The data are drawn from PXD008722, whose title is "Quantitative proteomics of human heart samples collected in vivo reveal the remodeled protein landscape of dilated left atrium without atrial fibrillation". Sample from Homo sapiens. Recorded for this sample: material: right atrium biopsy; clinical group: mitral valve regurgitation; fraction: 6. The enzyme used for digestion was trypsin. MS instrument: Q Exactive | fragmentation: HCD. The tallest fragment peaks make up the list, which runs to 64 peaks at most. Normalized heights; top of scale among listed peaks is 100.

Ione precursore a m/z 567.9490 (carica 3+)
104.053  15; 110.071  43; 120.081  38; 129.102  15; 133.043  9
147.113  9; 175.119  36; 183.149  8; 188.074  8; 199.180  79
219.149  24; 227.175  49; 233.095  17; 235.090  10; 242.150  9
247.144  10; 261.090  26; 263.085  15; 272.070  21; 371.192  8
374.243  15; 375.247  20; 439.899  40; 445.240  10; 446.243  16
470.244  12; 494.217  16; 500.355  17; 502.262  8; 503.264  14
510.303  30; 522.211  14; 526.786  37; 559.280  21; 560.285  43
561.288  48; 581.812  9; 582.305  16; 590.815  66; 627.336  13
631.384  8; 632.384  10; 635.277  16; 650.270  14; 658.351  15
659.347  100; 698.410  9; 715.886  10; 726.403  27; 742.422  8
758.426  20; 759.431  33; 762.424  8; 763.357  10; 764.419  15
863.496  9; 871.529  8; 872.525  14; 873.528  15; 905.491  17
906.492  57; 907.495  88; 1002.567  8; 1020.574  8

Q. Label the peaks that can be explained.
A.
  110.071 imm H
  120.081 imm F
  133.043 imm C(cam)
  175.119 y1
  272.070 b2
  439.899 y10 3+
  470.244 y7 2+
  494.217 a4
  522.211 b4
  526.786 y8 2+
  581.812 y9-H2O 2+
  582.305 y9-NH3 2+
  590.815 y9 2+
  632.384 y5
  650.270 b5
  659.347 y10 2+
  715.886 y11 2+
  762.424 y6-NH3
  763.357 b6

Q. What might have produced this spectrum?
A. (pyro)-QC(cam)IHQLC(cam)FTSLRR, 99%